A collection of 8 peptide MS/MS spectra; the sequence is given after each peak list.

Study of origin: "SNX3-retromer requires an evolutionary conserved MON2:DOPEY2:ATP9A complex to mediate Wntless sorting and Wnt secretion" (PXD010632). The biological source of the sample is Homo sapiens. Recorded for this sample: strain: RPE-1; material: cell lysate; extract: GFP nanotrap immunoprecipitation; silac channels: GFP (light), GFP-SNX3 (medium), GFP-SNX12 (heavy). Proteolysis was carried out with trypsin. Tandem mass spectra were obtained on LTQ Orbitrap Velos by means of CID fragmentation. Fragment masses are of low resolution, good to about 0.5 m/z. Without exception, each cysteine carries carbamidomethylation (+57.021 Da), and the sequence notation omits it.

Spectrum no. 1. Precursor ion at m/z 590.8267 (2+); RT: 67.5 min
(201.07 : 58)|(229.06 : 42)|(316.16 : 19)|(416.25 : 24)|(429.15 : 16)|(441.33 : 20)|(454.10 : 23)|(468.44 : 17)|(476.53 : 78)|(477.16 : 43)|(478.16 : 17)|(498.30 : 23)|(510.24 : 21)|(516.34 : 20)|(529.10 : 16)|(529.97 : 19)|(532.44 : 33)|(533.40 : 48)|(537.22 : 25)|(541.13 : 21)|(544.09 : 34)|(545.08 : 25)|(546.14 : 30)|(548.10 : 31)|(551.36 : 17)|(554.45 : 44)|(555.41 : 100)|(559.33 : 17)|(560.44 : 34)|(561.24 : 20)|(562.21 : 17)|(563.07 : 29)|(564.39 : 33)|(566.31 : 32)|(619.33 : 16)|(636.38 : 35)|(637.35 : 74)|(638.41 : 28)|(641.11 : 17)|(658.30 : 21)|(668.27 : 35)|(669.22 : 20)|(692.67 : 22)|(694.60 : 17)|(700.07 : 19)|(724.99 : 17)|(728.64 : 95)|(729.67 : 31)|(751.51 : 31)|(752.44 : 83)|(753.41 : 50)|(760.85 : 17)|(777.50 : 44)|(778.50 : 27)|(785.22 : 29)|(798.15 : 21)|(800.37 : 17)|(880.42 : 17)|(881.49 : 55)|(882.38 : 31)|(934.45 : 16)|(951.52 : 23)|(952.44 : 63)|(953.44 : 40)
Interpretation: DLAEDAPWK[+4.0251]K[+4.0251]
Assignment confidence: 99%
Intensity explained: 34%
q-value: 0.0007
Assigned peaks: 201.07 is a2, 229.06 is b2, 429.15 is b4, 441.33 is y7^2+, 533.40 is y9^2+, 544.09 is b5, 566.31 is y4, 637.35 is y5, 638.41 is y5 M+1, 752.44 is y6, 753.41 is y6 M+1, 881.49 is y7, 882.38 is y7 M+1, 934.45 is y8-H2O, 952.44 is y8, 953.44 is y8 M+1

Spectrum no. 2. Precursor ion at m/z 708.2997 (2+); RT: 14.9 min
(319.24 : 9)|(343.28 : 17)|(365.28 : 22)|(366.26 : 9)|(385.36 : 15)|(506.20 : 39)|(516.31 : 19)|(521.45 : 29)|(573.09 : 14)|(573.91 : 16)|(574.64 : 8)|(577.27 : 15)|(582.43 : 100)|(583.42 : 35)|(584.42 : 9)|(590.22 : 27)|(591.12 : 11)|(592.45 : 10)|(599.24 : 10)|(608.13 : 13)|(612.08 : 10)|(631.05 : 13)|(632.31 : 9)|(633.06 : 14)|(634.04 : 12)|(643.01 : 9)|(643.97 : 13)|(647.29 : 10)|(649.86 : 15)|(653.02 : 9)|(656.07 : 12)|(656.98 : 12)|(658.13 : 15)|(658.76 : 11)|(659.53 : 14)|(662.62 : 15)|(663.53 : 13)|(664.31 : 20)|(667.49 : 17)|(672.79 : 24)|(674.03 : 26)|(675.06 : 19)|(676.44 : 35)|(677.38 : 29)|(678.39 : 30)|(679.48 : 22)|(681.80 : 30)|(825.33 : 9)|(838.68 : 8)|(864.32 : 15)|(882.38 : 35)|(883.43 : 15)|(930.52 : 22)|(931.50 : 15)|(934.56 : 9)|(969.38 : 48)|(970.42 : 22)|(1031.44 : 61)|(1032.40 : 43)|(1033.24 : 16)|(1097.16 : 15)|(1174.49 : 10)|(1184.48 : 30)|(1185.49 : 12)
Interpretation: CASQSGM[+15.9949]TAYGTR[+10.0083]
Assignment confidence: 99%
Intensity explained: 24%
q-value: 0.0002
Assigned peaks: 343.28 is y3, 506.20 is y4, 573.09 is b6-H2O, 577.27 is y5, 678.39 is y6, 825.33 is y7, 864.32 is y8-H2O, 882.38 is y8, 883.43 is y8 M+1, 969.38 is y9, 970.42 is y9 M+1, 1184.48 is y11, 1185.49 is y11 M+1

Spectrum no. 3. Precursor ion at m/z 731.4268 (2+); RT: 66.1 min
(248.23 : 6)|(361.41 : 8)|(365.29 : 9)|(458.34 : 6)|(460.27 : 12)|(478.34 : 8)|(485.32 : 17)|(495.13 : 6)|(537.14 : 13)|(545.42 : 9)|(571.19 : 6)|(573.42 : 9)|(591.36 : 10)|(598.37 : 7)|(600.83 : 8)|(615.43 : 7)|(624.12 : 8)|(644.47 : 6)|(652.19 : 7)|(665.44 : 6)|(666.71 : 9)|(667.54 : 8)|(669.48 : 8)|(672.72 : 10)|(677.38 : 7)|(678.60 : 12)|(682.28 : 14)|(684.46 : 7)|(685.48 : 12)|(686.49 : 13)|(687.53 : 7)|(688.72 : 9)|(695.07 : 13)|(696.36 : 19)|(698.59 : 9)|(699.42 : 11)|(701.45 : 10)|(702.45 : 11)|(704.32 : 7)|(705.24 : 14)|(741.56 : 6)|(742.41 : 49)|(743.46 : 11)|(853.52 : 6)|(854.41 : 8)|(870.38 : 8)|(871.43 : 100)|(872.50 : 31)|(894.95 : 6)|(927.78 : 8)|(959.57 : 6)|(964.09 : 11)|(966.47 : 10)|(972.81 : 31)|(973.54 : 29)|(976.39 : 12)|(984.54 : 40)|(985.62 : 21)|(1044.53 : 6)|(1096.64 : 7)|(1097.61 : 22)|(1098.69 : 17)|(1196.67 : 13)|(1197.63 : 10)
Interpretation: EK[+8.0142]VLIEGSINSVR[+10.0083]
Assignment confidence: 99%
Intensity explained: 52%
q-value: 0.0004
Assigned peaks: 248.23 is b2-H2O, 365.29 is b3, 460.27 is b4-H2O, 478.34 is b4, 485.32 is y4, 573.42 is b5-H2O, 591.36 is b5, 598.37 is y5, 685.48 is y6, 702.45 is b6-H2O, 742.41 is y7, 743.46 is y7 M+1, 853.52 is y8-H2O, 854.41 is y8-NH3, 871.43 is y8, 872.50 is y8 M+1, 959.57 is b9-H2O, 966.47 is y9-H2O, 984.54 is y9, 985.62 is y9 M+1, 1097.61 is y10, 1098.69 is y10 M+1, 1196.67 is y11, 1197.63 is y11 M+1

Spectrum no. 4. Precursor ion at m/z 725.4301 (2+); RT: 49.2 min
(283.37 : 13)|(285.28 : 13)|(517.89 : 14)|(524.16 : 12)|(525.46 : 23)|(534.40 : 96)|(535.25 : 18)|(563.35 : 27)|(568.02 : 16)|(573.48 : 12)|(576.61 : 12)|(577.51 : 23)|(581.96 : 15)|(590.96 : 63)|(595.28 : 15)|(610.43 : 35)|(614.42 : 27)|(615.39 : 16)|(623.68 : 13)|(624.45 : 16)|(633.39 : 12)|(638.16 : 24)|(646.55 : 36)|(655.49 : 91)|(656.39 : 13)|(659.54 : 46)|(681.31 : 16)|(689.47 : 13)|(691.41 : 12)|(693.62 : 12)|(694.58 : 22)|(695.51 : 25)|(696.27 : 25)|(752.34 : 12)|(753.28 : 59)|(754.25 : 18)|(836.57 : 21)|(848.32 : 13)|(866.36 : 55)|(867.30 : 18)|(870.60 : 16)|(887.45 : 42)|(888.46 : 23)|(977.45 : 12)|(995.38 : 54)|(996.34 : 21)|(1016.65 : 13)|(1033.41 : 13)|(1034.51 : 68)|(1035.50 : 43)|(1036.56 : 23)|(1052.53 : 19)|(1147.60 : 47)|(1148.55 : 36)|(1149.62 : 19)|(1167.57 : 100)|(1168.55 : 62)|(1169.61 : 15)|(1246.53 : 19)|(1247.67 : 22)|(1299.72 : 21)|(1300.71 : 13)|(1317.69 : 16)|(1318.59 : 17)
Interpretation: K[+4.0251]AVLFCLSEDK[+4.0251]K[+4.0251]
Assignment confidence: 99%
Intensity explained: 38%
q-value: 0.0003
Assigned peaks: 283.37 is y2, 285.28 is b3-H2O, 517.89 is y8^2+ or b9-H2O^2+, 563.35 is b5, 614.42 is y5, 659.54 is y11^2+, 836.57 is b7, 887.45 is y7, 888.46 is y7 M+1, 1034.51 is y8, 1035.50 is y8 M+1, 1052.53 is b9, 1147.60 is y9, 1148.55 is y9 M+1, 1167.57 is b10, 1168.55 is b10 M+1, 1246.53 is y10, 1299.72 is b11, 1317.69 is y11, 1318.59 is y11 M+1

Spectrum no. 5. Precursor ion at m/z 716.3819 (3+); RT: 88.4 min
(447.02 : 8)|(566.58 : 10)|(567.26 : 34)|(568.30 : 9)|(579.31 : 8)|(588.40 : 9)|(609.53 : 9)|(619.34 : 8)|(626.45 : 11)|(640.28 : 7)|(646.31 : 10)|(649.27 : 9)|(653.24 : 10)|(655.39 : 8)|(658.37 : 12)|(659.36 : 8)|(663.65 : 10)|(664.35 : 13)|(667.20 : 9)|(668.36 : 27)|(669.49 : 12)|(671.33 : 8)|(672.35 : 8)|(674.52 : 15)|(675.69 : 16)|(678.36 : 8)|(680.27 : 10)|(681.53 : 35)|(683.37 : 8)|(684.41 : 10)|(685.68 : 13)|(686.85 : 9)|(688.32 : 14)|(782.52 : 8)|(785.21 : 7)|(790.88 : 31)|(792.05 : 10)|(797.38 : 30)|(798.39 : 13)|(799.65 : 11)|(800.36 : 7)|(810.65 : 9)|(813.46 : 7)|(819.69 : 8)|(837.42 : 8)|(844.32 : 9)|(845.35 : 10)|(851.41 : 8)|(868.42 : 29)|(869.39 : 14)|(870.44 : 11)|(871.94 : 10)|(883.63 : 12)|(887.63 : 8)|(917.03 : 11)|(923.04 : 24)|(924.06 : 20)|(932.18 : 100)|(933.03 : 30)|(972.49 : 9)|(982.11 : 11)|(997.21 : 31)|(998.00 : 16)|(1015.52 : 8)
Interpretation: ANVPNK[+8.0142]VIQCFAETGQVQK[+8.0142]
Assignment confidence: 99%
Intensity explained: 43%
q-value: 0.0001
Assigned peaks: 567.26 is y5, 568.30 is y5 M+1, 588.40 is y10^2+, 640.28 is b11^2+, 668.36 is y6, 669.49 is y6 M+1, 790.88 is b14^2+, 797.38 is y7, 798.39 is y7 M+1, 819.69 is b15^2+, 851.41 is y8-NH3, 868.42 is y8, 869.39 is y8 M+1, 883.63 is y15^2+ or b16^2+, 932.18 is y16^2+, 972.49 is b9, 997.21 is b18^2+, 1015.52 is y9

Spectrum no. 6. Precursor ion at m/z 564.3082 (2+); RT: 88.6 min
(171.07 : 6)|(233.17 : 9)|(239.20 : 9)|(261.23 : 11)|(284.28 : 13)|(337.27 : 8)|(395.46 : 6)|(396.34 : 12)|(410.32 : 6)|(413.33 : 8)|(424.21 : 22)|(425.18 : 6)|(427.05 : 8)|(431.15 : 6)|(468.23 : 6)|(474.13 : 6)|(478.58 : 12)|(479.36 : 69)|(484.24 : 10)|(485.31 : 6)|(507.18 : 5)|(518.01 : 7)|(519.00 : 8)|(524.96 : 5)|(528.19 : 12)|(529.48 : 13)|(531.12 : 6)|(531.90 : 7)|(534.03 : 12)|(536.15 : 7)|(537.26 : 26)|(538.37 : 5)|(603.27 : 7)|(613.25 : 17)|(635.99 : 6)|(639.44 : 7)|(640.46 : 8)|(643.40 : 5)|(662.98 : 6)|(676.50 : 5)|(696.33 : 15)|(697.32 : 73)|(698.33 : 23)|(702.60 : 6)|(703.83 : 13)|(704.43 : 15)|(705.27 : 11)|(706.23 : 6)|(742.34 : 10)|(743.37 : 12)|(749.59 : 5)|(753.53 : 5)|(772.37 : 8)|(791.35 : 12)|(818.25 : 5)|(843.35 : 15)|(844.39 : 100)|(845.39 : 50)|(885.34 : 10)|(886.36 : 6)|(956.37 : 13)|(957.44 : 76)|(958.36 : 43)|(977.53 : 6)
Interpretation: AVIFCLSADK[+4.0251]
Assignment confidence: 99%
Intensity explained: 59%
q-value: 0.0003
Assigned peaks: 171.07 is b2, 284.28 is b3, 337.27 is y3, 413.33 is b4-H2O, 424.21 is y4, 425.18 is y4 M+1, 431.15 is b4, 479.36 is y8^2+, 537.26 is y5, 538.37 is y5 M+1, 697.32 is y6, 698.33 is y6 M+1, 704.43 is b6, 791.35 is b7, 844.39 is y7, 845.39 is y7 M+1, 957.44 is y8, 958.36 is y8 M+1, 977.53 is b9

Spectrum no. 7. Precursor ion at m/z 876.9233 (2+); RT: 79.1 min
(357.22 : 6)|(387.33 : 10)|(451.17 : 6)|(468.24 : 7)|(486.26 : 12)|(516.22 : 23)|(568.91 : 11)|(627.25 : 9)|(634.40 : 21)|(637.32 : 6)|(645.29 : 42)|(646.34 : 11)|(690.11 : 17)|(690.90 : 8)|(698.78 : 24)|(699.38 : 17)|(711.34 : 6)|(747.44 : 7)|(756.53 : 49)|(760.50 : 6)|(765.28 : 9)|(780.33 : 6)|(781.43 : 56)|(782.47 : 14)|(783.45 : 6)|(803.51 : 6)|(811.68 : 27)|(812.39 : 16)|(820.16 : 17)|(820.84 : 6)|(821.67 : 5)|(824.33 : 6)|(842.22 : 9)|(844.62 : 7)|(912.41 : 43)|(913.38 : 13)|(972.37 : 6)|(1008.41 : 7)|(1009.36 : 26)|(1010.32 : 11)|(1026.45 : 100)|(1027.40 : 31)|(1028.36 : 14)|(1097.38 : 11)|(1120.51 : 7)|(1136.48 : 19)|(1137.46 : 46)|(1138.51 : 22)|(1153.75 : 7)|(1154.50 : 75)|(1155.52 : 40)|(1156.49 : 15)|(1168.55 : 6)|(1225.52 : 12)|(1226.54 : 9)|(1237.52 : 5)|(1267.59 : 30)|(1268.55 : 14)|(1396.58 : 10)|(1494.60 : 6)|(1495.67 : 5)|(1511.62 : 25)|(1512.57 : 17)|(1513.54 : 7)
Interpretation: LQDEIQNMK[+8.0142]EEMAR[+10.0083]
Assignment confidence: 99%
Intensity explained: 78%
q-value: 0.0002
Assigned peaks: 357.22 is b3, 387.33 is y3, 468.24 is b4-H2O, 486.26 is b4, 516.22 is y4, 568.91 is y9-H2O^2+, 627.25 is y5-H2O, 634.40 is y10^2+, 645.29 is y5, 646.34 is y5 M+1, 698.78 is y11^2+, 699.38 is a6, 747.44 is y12-H2O^2+, 756.53 is y12^2+, 781.43 is y6, 782.47 is y6 M+1, 820.84 is y13^2+, 824.33 is b7-NH3, 912.41 is y7, 913.38 is y7 M+1, 972.37 is b8, 1008.41 is y8-H2O, 1009.36 is y8-NH3, 1010.32 is y8-NH3 M+1, 1026.45 is y8, 1027.40 is y8 M+1, 1136.48 is y9-H2O, 1137.46 is y9-NH3, 1138.51 is y9-NH3 M+1, 1154.50 is y9, 1155.52 is y9 M+1, 1237.52 is b10, 1267.59 is y10, 1268.55 is y10 M+1, 1396.58 is y11, 1494.60 is y12-NH3, 1495.67 is y12-NH3 M+1, 1511.62 is y12, 1512.57 is y12 M+1

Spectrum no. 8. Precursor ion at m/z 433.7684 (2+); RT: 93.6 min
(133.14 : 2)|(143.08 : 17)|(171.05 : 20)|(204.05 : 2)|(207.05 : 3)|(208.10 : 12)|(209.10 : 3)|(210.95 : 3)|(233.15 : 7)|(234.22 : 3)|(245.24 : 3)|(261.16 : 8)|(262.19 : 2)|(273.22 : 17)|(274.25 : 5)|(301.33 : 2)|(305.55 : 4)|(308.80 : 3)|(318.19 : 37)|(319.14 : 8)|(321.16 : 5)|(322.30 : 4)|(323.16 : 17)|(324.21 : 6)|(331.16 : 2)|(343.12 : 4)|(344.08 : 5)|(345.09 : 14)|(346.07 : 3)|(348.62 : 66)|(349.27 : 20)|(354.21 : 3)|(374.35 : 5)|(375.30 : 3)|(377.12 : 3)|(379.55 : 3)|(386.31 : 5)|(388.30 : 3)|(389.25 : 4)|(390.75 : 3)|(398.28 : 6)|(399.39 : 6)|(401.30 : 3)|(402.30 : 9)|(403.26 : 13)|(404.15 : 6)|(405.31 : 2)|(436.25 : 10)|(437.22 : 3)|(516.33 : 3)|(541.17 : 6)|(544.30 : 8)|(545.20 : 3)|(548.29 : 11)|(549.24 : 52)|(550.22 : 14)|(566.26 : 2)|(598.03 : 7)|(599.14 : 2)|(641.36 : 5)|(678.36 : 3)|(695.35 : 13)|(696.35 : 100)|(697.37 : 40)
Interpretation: GLFIIDGK[+4.0251]
Assignment confidence: 99%
Intensity explained: 64%
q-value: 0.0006
Assigned peaks: 143.08 is a2, 171.05 is b2, 208.10 is y2, 318.19 is b3, 323.16 is y3, 348.62 is y6^2+, 403.26 is a4, 436.25 is y4, 437.22 is y4 M+1, 516.33 is a5, 544.30 is b5, 545.20 is b5 M+1, 549.24 is y5, 550.22 is y5 M+1, 641.36 is b6-H2O, 678.36 is y6-H2O, 696.35 is y6, 697.37 is y6 M+1